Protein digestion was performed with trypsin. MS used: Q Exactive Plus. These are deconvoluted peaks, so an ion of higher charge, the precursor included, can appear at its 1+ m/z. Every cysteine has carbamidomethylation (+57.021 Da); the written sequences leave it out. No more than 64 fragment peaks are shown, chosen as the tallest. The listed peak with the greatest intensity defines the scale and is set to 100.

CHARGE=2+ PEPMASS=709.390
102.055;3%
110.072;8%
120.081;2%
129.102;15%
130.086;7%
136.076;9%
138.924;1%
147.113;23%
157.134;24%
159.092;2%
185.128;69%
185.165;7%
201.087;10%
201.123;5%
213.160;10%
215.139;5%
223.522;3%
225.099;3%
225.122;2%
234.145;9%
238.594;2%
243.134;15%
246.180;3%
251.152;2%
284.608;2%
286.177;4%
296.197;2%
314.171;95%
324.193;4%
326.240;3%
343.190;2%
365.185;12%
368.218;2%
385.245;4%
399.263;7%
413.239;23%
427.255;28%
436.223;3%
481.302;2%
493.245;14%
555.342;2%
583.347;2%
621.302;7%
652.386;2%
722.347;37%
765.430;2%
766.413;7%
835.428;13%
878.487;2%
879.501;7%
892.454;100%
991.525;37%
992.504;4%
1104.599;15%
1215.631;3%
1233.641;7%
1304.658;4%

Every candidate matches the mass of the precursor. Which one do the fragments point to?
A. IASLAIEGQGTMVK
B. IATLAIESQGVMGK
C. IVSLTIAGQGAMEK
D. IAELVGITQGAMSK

The answer is IAELVGITQGAMSK, option D.

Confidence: firm
Explained peaks: E immonium (102.055); y1-H2O (129.102); y1-NH3 (130.086); y1 (147.113); a2 (157.134); b2 (185.128); internal LV-CO (185.165); internal AE (201.087); internal LV (213.160); internal IT (215.139); internal EL-H2O (225.122); y2 (234.145); internal EL (243.134); a3 (286.177); b3 (314.171); y3 (365.185); a4 (399.263); internal AELV (413.239); b4 (427.255); y4 (436.223); y5 (493.245); b6 (583.347); y6 (621.302); y7 (722.347); y8 (835.428); y9 (892.454); y10 (991.525); y11 (1104.599); y12-H2O (1215.631); y12 (1233.641)